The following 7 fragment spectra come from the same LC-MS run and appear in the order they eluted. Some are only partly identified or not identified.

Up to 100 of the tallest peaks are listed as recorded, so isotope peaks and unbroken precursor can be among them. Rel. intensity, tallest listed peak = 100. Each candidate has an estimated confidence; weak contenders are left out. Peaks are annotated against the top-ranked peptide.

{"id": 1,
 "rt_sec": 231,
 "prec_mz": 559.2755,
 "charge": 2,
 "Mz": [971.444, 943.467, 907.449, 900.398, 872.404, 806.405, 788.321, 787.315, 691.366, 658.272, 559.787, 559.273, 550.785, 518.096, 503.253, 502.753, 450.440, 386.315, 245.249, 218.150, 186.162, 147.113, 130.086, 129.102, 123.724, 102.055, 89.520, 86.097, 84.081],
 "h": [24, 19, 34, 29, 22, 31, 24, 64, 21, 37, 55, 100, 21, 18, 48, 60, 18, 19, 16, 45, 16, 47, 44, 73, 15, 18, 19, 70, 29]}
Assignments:
m/z 147.11: y1 +K
m/z 218.15: y2 +A
m/z 658.27: b5
m/z 787.32: b6 +E
m/z 900.40: b7 +L
m/z 971.44: b8 +A
m/z 129.10: y1-H2O
m/z 130.09: y1-NH3
m/z 872.40: a7
m/z 559.27: parent^2
m/z 84.08: imm. K-NH3
m/z 86.10: imm. L/I
m/z 102.06: imm. E
m/z 788.32: b6 iso1
Proposed peptide: REEENELAK (highly likely)

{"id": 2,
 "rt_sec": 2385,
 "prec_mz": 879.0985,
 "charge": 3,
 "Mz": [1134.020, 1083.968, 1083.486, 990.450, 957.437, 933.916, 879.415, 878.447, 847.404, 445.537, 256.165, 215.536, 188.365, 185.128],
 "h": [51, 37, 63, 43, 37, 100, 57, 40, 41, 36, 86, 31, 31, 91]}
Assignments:
m/z 933.92: y18^2
m/z 990.45: y19^2 +I
m/z 1083.49: y21^2 +GE
m/z 1134.02: y22^2 +T
m/z 185.13: b2 +LA
m/z 256.17: b3 +A
Proposed peptide: LAALTGEISSGPGAQDEEM[Oxidation]KDATVTK (about even)

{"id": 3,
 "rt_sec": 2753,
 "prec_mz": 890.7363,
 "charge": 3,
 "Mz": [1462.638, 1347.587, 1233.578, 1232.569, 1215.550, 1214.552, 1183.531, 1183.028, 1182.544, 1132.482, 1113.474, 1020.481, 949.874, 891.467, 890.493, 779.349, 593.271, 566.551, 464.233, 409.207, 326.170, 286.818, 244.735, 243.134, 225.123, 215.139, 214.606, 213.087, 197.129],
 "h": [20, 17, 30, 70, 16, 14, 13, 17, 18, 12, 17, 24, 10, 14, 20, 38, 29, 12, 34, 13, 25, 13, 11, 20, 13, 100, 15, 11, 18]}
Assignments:
m/z 464.23: y4
m/z 593.27: y5 +E
m/z 779.35: y6 +W
m/z 1020.48: y8 +LQ
m/z 1232.57: y10 +PD
m/z 1347.59: y11 +D
m/z 1462.64: y12 +D
m/z 1113.47: y19^2
m/z 1214.55: y21^2 +TT
m/z 243.13: b2 +EI
m/z 1215.55: y10-NH3
m/z 225.12: b2-H2O
m/z 326.17: b3-H2O
m/z 215.14: a2
m/z 213.09: int. DP
m/z 1233.58: y10 iso1
Proposed peptide: EITTGGM[Oxidation]NM[Oxidation]KIDDPDLQWETSEK (highly likely)

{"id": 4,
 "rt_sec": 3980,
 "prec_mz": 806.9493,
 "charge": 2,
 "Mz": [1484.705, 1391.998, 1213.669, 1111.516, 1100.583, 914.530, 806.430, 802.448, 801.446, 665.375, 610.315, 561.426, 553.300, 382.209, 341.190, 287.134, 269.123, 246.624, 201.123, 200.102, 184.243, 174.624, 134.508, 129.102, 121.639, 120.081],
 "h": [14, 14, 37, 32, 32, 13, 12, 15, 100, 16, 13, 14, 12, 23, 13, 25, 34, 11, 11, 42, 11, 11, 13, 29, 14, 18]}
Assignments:
m/z 801.45: y8
m/z 914.53: y9 +L
m/z 1100.58: y11 +DA
m/z 1213.67: y12 +I
m/z 200.10: b2 +AQ
m/z 287.13: b3 +S
m/z 129.10: y1-H2O
m/z 269.12: b3-H2O
m/z 382.21: b4-H2O
m/z 610.32: b6-H2O
m/z 201.12: int. SI
m/z 802.45: y8 iso1
Proposed peptide: AQSIIDALPGNSLVSK (highly likely)

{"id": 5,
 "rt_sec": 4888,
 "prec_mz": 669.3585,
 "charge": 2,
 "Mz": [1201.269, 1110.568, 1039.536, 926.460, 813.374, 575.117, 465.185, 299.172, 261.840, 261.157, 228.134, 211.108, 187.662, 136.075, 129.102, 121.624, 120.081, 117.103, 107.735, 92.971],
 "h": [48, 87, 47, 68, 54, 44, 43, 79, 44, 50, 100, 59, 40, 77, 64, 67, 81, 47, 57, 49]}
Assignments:
m/z 261.16: y3 +GGK
m/z 813.37: y7
m/z 926.46: y8 +L
m/z 1039.54: y9 +L
m/z 1110.57: y10 +A
m/z 228.13: b2 +VQ
m/z 299.17: b3 +A
m/z 129.10: y1-H2O
m/z 211.11: b2-NH3
m/z 120.08: imm. F
Proposed peptide: VQALLEEFFGGK (highly likely)

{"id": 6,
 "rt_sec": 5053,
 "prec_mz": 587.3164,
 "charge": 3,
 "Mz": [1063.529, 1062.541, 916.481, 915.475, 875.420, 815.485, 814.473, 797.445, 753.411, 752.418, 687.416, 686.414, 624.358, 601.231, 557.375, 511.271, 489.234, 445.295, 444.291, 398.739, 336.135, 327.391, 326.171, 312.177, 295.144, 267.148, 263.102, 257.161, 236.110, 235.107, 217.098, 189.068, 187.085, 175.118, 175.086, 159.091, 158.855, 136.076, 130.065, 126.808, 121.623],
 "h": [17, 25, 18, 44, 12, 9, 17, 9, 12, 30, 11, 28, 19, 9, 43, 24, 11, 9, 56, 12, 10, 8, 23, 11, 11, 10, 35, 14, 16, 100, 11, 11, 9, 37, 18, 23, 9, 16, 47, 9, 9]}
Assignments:
m/z 175.12: y1 +R
m/z 444.29: y4 +GLV
m/z 557.38: y5 +L
m/z 686.41: y6 +E
m/z 814.47: y7 +Q
m/z 875.42: b7
m/z 257.16: y2-NH3
m/z 797.45: y7-NH3
m/z 398.74: y7-H2O^2
m/z 326.17: int. PID
m/z 489.23: int. PIDY
m/z 136.08: imm. Y
m/z 159.09: imm. W
m/z 445.30: y4 iso1
m/z 687.42: y6 iso1
Proposed peptide: IPIDYSWAQELGLVR (highly likely)
Probable second peptide in the scan: DFVGMFFYQIAQHR, charge 3, m/z 586.95; its peaks: b2 263.10, y2 312.18, y4 511.27, y5 624.36, y7 915.48, y8 1062.54

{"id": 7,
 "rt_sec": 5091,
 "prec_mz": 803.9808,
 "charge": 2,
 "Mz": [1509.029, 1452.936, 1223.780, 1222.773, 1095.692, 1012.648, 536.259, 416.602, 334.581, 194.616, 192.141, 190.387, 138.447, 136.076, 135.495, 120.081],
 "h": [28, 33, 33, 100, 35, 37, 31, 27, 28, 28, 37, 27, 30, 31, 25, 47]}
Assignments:
m/z 1012.65: y9
m/z 1222.77: y11 +PI
m/z 1223.78: y11 iso1
Proposed peptide: APSEPINLLALSLLR (about even)

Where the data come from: Sample: Aspergillus brasiliensis CBS 101740. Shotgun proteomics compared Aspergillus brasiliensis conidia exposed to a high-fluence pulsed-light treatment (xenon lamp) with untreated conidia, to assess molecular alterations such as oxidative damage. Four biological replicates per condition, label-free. The sample: strain: CBS 101740; material: conidia; treatment: pulsed light; dose: 1.24 J/cm2. The sample was digested using trypsin. Data acquired on Q Exactive HF.